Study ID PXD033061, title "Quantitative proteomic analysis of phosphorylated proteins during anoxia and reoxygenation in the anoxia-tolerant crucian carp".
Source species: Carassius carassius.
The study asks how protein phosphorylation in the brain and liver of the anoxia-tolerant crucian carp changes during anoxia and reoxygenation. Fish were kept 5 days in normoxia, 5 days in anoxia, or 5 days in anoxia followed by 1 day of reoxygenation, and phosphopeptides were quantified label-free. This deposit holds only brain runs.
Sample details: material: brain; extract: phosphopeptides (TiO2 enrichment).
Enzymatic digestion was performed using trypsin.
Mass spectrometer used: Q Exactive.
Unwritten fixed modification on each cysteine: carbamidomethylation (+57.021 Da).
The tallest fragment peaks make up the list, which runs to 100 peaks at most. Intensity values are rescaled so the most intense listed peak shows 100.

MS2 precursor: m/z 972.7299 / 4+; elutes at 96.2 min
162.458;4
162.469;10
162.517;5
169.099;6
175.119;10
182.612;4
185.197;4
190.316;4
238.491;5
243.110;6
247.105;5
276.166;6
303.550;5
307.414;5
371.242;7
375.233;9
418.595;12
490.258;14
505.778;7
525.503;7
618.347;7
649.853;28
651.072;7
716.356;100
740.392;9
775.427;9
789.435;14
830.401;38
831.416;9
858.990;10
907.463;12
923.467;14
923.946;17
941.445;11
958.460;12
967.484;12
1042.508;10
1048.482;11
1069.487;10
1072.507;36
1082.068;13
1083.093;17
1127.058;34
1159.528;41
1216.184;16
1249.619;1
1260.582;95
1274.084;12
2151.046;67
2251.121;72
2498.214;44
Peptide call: AKLNSASSHLILENVGESDEGVYTITSNQNPEDVTR
Assignment confidence: 90%
Modifications: none | Mass error: +2.2 ppm | Bonds covered: 12 of 35 | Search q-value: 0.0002 | Protein: Uncharacterized protein LOC113116427 (LOC113116427, A0A6P6R3P4) | Observed mass: 3886.890 Da
Ion assignments:
* 175.119 = y1
* 243.110 = int(NQ)
* 276.166 = y2
* 375.233 = y3
* 490.258 = y4
* 716.356 = y6
* 789.435 = b15^2+
* 830.401 = y7
* 958.460 = y8
* 1072.507 = y9
* 1159.528 = y10
* 1249.619 = b24-NH3^2+
* 1260.582 = y11
* 2251.121 = b22
* 2498.214 = b24-NH3